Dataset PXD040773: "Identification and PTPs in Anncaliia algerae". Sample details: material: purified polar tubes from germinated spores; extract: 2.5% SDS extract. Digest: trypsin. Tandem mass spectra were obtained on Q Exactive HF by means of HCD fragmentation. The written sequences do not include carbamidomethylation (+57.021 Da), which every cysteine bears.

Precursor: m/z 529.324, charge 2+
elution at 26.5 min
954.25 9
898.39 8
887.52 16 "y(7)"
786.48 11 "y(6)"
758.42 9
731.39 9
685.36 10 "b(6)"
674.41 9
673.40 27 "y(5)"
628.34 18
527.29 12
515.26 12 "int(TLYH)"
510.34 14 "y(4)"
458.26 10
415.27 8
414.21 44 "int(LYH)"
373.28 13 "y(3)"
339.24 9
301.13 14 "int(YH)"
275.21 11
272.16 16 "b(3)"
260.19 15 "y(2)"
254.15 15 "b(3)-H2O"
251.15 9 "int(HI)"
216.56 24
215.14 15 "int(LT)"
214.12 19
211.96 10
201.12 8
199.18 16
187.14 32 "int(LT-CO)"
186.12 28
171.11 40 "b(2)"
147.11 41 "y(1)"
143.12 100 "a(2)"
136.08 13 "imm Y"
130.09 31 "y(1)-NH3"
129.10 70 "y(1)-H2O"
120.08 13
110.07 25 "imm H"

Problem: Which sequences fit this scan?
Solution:
1) GLTLYHIIK (99%)

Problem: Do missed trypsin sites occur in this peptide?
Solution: None present.

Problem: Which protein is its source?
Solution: Uncharacterized protein (H312_01670, A0A059F1B0), residues 59 to 67.